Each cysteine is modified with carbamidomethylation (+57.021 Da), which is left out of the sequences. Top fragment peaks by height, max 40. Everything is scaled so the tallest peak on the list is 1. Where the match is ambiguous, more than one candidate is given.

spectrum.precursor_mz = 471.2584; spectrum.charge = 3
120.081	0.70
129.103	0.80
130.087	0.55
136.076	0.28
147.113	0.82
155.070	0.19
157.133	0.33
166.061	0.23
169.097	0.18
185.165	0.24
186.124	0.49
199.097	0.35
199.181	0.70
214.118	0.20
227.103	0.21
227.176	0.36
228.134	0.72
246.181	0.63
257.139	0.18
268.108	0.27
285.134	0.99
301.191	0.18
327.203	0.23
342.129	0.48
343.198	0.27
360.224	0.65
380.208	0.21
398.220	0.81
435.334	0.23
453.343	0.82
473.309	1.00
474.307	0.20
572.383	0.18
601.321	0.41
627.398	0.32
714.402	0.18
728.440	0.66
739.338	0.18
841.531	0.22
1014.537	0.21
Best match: LFHPEDTVINVK, probability 0.99
Mods: none
Molecular formula: C65H102N16O19
Calculated mass: 1410.7507 Da
Matched intensity: 45%
Cleavages seen: 7 of 11
Observed mass: 1410.753 Da
Annotation: 120.081: Imm-F; 129.103: y1-H2O; 130.087: y1-NH3; 147.113: y1; 246.181: y2; 327.203: internal-VIN; 342.129: internal-PED; 343.198: y3-NH3; 360.224: y3; 380.208: b3-H2O; 398.220: b3; 473.309: y4; 572.383: y5; 739.338: b6

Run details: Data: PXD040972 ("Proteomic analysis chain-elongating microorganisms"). The sample: organism: Clostridium kluyveri-dominated enrichment culture; material: cell pellet; medium: mineral medium. The enzyme used for digestion was trypsin. Instrument: Q Exactive (fragmentation by HCD).